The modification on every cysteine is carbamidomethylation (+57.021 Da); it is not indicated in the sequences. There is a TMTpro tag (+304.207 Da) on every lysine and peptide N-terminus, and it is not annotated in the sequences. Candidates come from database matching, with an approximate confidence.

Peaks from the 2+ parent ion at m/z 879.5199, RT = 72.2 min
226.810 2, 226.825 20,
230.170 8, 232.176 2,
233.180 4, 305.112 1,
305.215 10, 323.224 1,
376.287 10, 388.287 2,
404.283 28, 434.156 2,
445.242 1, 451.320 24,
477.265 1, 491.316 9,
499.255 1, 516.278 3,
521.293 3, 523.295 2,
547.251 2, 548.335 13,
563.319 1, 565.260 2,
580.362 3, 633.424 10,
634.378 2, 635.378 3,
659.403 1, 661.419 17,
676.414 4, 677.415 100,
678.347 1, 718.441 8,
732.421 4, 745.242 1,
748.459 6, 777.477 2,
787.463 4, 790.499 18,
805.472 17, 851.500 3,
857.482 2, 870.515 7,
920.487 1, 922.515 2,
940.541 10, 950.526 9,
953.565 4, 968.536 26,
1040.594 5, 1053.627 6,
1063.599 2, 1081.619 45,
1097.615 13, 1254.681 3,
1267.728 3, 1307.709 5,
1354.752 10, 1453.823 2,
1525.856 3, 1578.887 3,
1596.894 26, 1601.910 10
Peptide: VSGIGSYLPEK
Posterior probability: 99%
Mods: only the fixed ones
Chemical formula: C68[13C]14H134N14[15N]4O23
Calculated mass: 1757.0220 Da
Mass error: +1.8 ppm
Intensity explained: 75%
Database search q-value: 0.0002
Protein match: Beta-ketoacyl-[acyl-carrier-protein] synthase III (fabH, A0A150WE27)
Location: 9-19
Species: Bdellovibrio bacteriovorus
Peak identities:
y1 451.320
y2 580.362
y3 677.415
y4 790.499
y5 953.565
y6 1040.594
y7 1097.615
y9 1267.728
y10 1354.752
b1 404.283
b2 491.316
b3 548.335
b4 661.419
b5 718.441
b6 805.472
b7 968.536
b8 1081.619
b10 1307.709
y3-H2O 659.403
b6-H2O 787.463
b7-H2O 950.526
a1 376.287
a4 633.424
a6 777.477
a7 940.541
a8 1053.627
prec-H2O²⁺ 870.515
intact tag 305.215

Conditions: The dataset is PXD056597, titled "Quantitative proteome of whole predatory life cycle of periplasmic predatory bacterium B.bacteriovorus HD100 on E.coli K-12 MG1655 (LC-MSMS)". The sample comes from Bdellovibrio bacteriovorus HD100. The proteins underwent trypsin digestion. Recorded on Orbitrap Fusion Lumos.